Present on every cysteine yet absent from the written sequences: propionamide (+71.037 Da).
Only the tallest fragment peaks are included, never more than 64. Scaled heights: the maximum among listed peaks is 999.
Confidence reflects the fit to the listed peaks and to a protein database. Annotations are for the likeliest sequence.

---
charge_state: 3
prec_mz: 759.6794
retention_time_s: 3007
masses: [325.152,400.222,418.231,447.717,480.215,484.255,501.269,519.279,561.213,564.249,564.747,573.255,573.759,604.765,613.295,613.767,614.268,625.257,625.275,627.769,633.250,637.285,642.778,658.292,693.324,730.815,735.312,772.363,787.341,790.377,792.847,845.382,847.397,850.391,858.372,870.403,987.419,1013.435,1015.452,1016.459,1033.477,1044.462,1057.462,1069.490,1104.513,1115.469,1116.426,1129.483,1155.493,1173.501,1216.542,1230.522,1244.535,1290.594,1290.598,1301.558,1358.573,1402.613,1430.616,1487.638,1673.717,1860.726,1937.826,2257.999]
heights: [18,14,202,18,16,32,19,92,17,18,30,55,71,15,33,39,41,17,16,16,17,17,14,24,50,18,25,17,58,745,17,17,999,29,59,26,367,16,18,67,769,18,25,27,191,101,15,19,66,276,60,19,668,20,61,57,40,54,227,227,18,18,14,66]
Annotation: y(4)-H2O (400.222), y(4) (418.231), b(6) (484.255), y(5)-H2O (501.269), y(5) (519.279), CAEW internal (561.213), b(7) (613.295), b(12)-H2O++ (613.767), b(12)-H2O++ isotope (614.268), y(11)-NH3++ (637.285), y(6) (693.324), b(14)-H2O++ (735.312), y(7)-H2O (772.363), b(8) (787.341), y(7) (790.377), b(15)++ (792.847), y(8) (847.397), b(9) (858.372), b(10) (987.419), b(19)-H2O++ (1013.435), y(9)-NH3 (1016.459), y(9) (1033.477), y(10) (1104.513), b(11)-H2O (1155.493), b(11) (1173.501), a(12) (1216.542), b(12) (1244.535), y(11) (1290.594), y(12)-NH3 (1402.613), b(13) (1430.616), b(14) (1487.638), y(17) (1937.826)
Best hit: KGGPGSECAEWAWGPCTPSSK
Estimated probability: 0.99
Mods: only the fixed ones | Monoisotopic mass: 2275.9990 Da | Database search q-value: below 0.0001 | From protein: Midkine (MDK, P21741) | Location: 30-50 | Protein's organism: Homo sapiens | Measured neutral mass: 2276.016 Da | Residues the ladder does not order: K1-P4, G5-S6, P18-K21

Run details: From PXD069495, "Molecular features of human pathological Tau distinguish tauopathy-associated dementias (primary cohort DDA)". Sample: Homo sapiens. The digestion used trypsin. The instrument was timsTOF Pro.